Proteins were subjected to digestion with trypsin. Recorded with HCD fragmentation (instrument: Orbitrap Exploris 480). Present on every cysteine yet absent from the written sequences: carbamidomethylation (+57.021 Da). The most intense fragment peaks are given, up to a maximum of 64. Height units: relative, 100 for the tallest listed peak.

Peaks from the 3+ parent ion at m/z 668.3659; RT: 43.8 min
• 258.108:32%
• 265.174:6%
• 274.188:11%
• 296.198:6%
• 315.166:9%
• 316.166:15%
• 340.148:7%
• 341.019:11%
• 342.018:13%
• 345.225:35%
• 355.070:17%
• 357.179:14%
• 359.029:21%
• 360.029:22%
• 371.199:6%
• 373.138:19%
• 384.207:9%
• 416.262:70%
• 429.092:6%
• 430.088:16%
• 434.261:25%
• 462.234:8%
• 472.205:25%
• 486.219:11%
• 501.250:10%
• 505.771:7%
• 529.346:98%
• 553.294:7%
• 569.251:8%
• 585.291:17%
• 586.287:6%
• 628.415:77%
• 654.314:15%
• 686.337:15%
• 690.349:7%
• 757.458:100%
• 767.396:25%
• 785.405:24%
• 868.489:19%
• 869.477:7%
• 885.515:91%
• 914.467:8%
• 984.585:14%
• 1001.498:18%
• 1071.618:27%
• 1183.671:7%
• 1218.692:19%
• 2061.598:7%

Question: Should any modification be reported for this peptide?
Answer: The answer is no.

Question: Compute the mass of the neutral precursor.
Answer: With 1.00728 as the proton mass, (m/z − 1.00728) × 3 = 2002.076 Da.

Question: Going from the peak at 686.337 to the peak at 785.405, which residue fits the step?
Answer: Observed 99.068, residue mass 99.068, matched to valine (V).

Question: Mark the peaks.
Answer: y7 = 757.46 | y5 = 529.35 | y8 = 885.52 | y6 = 628.42 | y4 = 416.26 | y3 = 345.23 | internal QE = 258.11 | y10 = 1071.62 | y8-H2O^2 = 434.26 | b5 = 472.21 | b8-H2O = 767.40 | b8 = 785.41 | y11 = 1218.69 | internal DAGE = 373.14 | y8-NH3 = 868.49 | b10-H2O = 1001.50 | b6 = 585.29 | b7 = 686.34 | internal VQE = 357.18 | y9 = 984.59 | y2 = 274.19 | internal SVQ = 315.17 | internal FSVQ = 462.23 | b9-H2O = 914.47 | y5^2 = 265.17

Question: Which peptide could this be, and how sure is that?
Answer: VDAGEITVFSVQEVLAAVR
Estimated confidence: almost certain, 99%

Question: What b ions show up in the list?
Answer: b5, b6, b7 and b8.